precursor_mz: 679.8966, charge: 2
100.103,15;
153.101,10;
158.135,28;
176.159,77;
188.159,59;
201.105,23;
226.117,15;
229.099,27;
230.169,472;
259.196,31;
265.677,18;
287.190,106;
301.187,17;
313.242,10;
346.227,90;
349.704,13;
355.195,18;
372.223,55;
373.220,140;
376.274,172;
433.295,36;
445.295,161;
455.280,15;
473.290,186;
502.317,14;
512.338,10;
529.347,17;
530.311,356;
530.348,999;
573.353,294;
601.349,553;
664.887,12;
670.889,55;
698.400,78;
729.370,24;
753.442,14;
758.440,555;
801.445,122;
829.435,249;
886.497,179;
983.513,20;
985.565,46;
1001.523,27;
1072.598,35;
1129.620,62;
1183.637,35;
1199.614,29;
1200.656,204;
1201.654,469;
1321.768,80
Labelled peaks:
376.27,y1
433.30,y2
530.35,y3
758.44,y5
886.50,y7
985.57,y8
1072.60,y9
287.19,b1
473.29,b3
530.31,b4
601.35,b5
698.40,b6
829.44,b7
983.51,b9
512.34,y3-18
455.28,b3-18
259.20,a1
346.23,a2
445.30,a3
502.32,a4
573.35,a5
801.45,a7
670.89,prec-18^2+
201.11,PM-28 internal
226.12,GAP internal
229.10,PM internal
230.17,cleaved tag
Possible sequences: {"(+229.16)-GSVGAPMPGK(+229.16)": "99%"}
Modifications: a TMT 6/10/11-plex tag on the N-terminus and a TMT 6/10/11-plex tag on K10
Elemental formula: C54[13C]8H105N13[15N]2O16S
Theoretical neutral mass: 1357.7794 Da
Precursor error: -0.5 ppm
Explained intensity: 77%
Bonds covered: 9 of 9
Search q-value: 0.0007
Measured neutral mass: 1357.779 Da
Order not shown by the fragments: none

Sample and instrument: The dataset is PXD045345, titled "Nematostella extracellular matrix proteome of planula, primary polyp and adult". The sample was prepared from Nematostella vectensis. Conditions of this sample: material: decellularized mesoglea (extracellular matrix). The proteins had been digested by trypsin. These spectra were measured on Q Exactive.